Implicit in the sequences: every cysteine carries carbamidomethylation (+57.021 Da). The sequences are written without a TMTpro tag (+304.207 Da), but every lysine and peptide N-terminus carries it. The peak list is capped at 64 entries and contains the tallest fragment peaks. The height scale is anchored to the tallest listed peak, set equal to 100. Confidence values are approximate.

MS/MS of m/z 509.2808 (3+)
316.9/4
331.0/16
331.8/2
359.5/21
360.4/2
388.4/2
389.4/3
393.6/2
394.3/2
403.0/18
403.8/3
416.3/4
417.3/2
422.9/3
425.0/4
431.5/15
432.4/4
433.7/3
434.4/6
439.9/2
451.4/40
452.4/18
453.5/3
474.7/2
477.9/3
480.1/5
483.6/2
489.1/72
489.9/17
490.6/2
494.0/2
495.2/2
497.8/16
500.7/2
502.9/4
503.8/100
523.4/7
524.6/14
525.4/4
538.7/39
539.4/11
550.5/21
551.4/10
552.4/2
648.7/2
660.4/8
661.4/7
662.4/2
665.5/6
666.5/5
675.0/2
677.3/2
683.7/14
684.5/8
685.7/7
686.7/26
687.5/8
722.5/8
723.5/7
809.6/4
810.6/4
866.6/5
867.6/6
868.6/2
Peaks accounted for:
- 451.4: y1 +K
- 550.5: y2 +V
- 665.5: y3 +D
- 722.5: y4 +G
- 809.6: y5 +S
- 866.6: y6 +G
- 523.4: b2 +SM
- 660.4: b3 +H
- 331.0: b3^2+
- 359.5: b4^2+ +G
- 403.0: b5^2+ +S
- 431.5: b6^2+ +G
- 489.1: b7^2+ +D
- 538.7: b8^2+ +V
- 551.4: y2 iso1
Matches:
1. SMHGSGDVK (99%)
Mods: only the fixed ones
Chemical formula: C52[13C]14H110N14[15N]4O20S
Calculated monoisotopic mass: 1524.8216 Da
Mass error: -0.6 ppm
Matched intensity: 45%
Cleavages seen: 7 of 8
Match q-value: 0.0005
Taxon: Streptomyces venezuelae
Precursor neutral mass: 1524.821 Da

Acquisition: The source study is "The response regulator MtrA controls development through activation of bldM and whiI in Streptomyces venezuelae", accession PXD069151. Species of origin: Streptomyces venezuelae. The sample: strain: NRRL B-65442; material: mycelium from agar colonies; time: 5 days; mixed channels: wild type and mtrA deletion, each on MYM agar and R2YE agar; genome: NZ_CP018074.1. Proteins were cut into peptides with trypsin. How were the spectra acquired? On Orbitrap Eclipse, using CID. Fragments were measured at unit resolution, so match them within 0.5 m/z.